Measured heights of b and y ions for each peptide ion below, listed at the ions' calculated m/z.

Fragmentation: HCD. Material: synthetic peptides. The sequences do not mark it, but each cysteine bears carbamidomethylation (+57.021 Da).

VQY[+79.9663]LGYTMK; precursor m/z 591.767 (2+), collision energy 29
147.113 , 13 (y1)
228.134 , 32 (b2)
278.153 , 10 (y2)
379.201 , 19 (y3)
471.164 , 20 (b3)
542.233 , 21 (y8^2)
584.248 , 2 (b4)
599.286 , 27 (y5)
712.370 , 29 (y6)
905.380 , 11 (b7)
955.399 , 100 (y7)
1083.458 , 9 (y8)

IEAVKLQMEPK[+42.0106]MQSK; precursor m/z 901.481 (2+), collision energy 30
234.145 , 15 (y2)
243.134 , 40 (b2)
314.171 , 99 (b3)
362.203 , 13 (y3)
413.239 , 27 (b4)
493.244 , 15 (y4)
654.419 , 42 (b6)
695.365 , 40 (y11^2)
744.899 , 11 (y12^2)
760.402 , 100 (y6)
780.418 , 39 (y13^2)
782.477 , 9 (b7)
889.445 , 34 (y7)
1020.485 , 48 (y8)
1042.560 , 16 (b9)
1148.544 , 61 (y9)
1261.628 , 76 (y10)
1389.723 , 31 (y11)

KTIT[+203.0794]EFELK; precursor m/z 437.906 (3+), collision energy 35
147.113 , 100 (y1)
230.150 , 7 (b2)
260.197 , 97 (y2)
389.239 , 31 (y3)
536.308 , 62 (y4)
592.308 , 14 (y8^2)
665.350 , 21 (y5)

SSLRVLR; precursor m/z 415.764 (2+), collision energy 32
175.071 , 27 (b2)
175.119 , 100 (y1)
288.203 , 19 (y2)
328.732 , 11 (y5^2)
372.248 , 7 (y6^2)
387.271 , 45 (y3)
444.257 , 28 (b4)
543.325 , 25 (b5)
656.409 , 42 (b6)

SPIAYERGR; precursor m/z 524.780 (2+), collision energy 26
185.092 , 32 (b2)
232.140 , 13 (y2)
298.176 , 49 (b3)
369.213 , 35 (b4)
376.196 , 14 (y6^2)
388.242 , 100 (y3)
432.738 , 51 (y7^2)
481.264 , 49 (y8^2)
517.284 , 19 (y4)
661.319 , 45 (b6)
680.347 , 36 (y5)
751.385 , 59 (y6)
864.469 , 14 (y7)

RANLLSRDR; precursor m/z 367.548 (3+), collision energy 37
175.119 , 91 (y1)
223.627 , 2 (y3^2)
228.146 , 12 (b2)
267.143 , 5 (y4^2)
290.146 , 18 (y2)
323.685 , 5 (y5^2)
342.188 , 100 (b3)
380.227 , 4 (y6^2)
406.248 , 3 (b7^2)
437.249 , 7 (y7^2)
455.272 , 43 (b4)
463.762 , 5 (b8^2)
472.767 , 24 (y8^2)
533.279 , 4 (y4)
568.357 , 6 (b5)
646.363 , 2 (y5)
655.389 , 8 (b6)

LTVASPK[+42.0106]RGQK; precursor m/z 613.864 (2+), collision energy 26
147.113 , 15 (y1)
215.139 , 30 (b2)
314.207 , 16 (b3)
332.193 , 3 (y3)
378.230 , 10 (y6^2)
385.245 , 15 (b4)
421.746 , 27 (y7^2)
457.264 , 45 (y8^2)
472.277 , 9 (b5)
488.294 , 3 (y4)
506.799 , 100 (y9^2)
540.812 , 3 (b10^2)
557.322 , 54 (y10^2)
755.452 , 97 (y6)
842.484 , 99 (y7)
895.536 , 10 (b8)
913.521 , 89 (y8)
1012.590 , 34 (y9)
1080.616 , 20 (b10)

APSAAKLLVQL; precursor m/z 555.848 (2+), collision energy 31
132.102 , 34 (y1)
169.097 , 73 (b2)
256.129 , 39 (b3)
260.160 , 60 (y2)
327.166 , 34 (b4)
359.229 , 15 (y3)
398.203 , 22 (b5)
426.271 , 7 (b9^2)
490.300 , 16 (b10^2)
520.329 , 68 (y10^2)
526.298 , 15 (b6)
585.397 , 10 (y5)
639.382 , 33 (b7)
713.492 , 16 (y6)
752.466 , 83 (b8)
784.529 , 33 (y7)
851.535 , 100 (b9)
855.566 , 24 (y8)
942.598 , 89 (y9)
979.594 , 18 (b10)
1039.651 , 6 (y10)

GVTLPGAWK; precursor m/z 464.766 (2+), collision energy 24
147.113 , 2 (y1)
157.097 , 25 (b2)
258.145 , 23 (b3)
279.655 , 12 (y5^2)
333.192 , 4 (y2)
336.197 , 1 (y6^2)
371.229 , 4 (b4)
386.721 , 2 (y7^2)
461.251 , 3 (y4)
558.303 , 100 (y5)
671.388 , 14 (y6)
772.435 , 66 (y7)

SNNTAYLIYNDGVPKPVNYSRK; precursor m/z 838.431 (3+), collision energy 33
147.113 , 2 (y1)
202.082 , 23 (b2)
277.158 , 13 (y4^2)
303.214 , 1 (y2)
316.125 , 6 (b3)
390.246 , 7 (y3)
417.173 , 6 (b4)
432.240 , 5 (y7^2)
488.210 , 3 (b5)
496.288 , 1 (y8^2)
544.814 , 12 (y9^2)
553.309 , 3 (y4)
622.859 , 8 (y11^2)
651.273 , 1 (b6)
667.352 , 7 (y5)
680.373 , 2 (y12^2)
737.394 , 5 (y13^2)
764.357 , 2 (b7)
766.421 , 1 (y6)
818.926 , 21 (y14^2)
863.473 , 51 (y7)
875.468 , 17 (y15^2)
932.010 , 18 (y16^2)
991.568 , 4 (y8)
1013.541 , 21 (y17^2)
1049.060 , 12 (y18^2)
1088.621 , 100 (y9)
1099.584 , 5 (y19^2)
1156.605 , 1 (y20^2)
1187.690 , 3 (y10)
1244.711 , 15 (y11)
1359.738 , 5 (y12)
1473.781 , 8 (y13)
1636.844 , 7 (y14)
1749.928 , 2 (y15)

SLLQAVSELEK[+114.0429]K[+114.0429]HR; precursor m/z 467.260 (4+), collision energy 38
175.119 , 92 (y1)
201.123 , 91 (b2)
312.178 , 67 (y2)
314.207 , 26 (b3)
398.730 , 35 (y4^2)
442.266 , 28 (b4)
463.252 , 32 (y5^2)
513.303 , 40 (b5)
519.794 , 87 (y6^2)
554.316 , 84 (y3)
584.315 , 22 (y7^2)
627.831 , 100 (y8^2)
677.365 , 12 (y9^2)
712.884 , 21 (y10^2)
796.454 , 76 (y4)
925.496 , 72 (y5)
1038.580 , 39 (y6)
1254.655 , 16 (y8)